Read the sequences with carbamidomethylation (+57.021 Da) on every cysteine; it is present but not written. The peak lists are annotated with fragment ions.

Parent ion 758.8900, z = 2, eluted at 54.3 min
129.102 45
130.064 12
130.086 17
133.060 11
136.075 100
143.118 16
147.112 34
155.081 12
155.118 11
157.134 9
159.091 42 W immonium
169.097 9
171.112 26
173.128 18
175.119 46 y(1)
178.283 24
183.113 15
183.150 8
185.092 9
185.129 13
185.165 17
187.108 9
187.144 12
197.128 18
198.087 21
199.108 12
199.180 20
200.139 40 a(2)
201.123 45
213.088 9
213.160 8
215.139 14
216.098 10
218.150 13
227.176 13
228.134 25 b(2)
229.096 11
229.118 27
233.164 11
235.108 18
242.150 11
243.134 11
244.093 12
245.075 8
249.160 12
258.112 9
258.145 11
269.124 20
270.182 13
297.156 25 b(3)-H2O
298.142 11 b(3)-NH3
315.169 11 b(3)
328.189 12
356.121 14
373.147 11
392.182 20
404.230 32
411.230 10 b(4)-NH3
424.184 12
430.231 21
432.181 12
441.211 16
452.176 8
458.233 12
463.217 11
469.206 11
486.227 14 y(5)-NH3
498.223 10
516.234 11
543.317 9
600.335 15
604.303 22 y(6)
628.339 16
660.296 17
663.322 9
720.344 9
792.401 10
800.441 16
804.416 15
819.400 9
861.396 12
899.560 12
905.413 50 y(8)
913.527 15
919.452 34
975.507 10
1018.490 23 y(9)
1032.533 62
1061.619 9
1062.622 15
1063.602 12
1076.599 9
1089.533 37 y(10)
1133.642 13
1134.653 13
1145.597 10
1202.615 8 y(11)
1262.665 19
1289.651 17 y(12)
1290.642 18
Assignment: NLSLAIWDTAGAER (confidence 90%)
PTMs: none | Monoisotopic mass: 1515.7682 Da | Explained intensity: 21% | Cleavages seen: 7 of 13 | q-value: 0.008 | Residues whose order the peaks leave open: N1-L2, W7-D8, T9-E13

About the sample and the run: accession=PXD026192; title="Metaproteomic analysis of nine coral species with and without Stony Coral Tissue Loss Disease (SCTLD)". Metaproteomic survey of the coral holobiont in nine reef-building coral species sampled as apparently healthy colonies or colonies with Stony Coral Tissue Loss Disease (SCTLD), to find molecular traits of disease progression shared across species. The runs here cover six species. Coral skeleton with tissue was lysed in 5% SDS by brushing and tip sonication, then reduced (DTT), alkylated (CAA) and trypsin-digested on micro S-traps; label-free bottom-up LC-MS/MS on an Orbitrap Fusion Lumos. The sample: organism: Meandrina meandrites; material: coral nubbin (tissue with skeleton). Protease: trypsin. Instrument | Orbitrap Fusion Lumos.